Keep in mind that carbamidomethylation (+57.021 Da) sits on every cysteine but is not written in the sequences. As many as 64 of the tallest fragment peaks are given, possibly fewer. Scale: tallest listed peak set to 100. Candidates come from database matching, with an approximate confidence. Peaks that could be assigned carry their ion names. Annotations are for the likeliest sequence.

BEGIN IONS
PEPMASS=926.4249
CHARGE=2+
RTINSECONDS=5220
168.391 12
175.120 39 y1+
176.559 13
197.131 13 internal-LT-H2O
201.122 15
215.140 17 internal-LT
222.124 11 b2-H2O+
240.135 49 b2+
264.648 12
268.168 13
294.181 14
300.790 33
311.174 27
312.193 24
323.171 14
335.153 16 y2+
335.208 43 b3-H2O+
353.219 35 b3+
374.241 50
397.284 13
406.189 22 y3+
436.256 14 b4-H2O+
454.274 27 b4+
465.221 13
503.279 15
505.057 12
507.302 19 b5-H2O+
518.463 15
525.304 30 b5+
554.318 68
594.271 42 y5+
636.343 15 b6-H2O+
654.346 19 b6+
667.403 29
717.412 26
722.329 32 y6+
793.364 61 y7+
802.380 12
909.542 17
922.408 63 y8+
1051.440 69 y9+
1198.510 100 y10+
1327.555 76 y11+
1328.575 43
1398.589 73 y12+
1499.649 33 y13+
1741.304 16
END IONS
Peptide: (pyro)-QKLTAEFEEAQSTACR (90%)
Modified residues: cyclisation to pyroglutamate on the N-terminus
Chemical formula: C77H122N22O29S
Calculated mass: 1850.8469 Da
Precursor mass error: -6.3 ppm
Explained intensity: 64%
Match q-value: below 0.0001
Organism: Rattus norvegicus

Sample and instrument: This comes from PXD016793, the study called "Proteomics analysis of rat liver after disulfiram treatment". Origin (species): Rattus norvegicus. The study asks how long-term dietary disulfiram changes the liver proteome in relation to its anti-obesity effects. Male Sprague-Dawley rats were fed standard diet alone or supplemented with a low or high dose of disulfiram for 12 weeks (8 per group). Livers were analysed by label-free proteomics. Experimental condition: strain: Sprague-Dawley; material: liver; treatment: none (standard diet alone); dose: 0 mg/kg body weight; medium: standard diet; time: 12 weeks. Peptides were generated by digestion with trypsin. Acquisition: HCD on Q Exactive.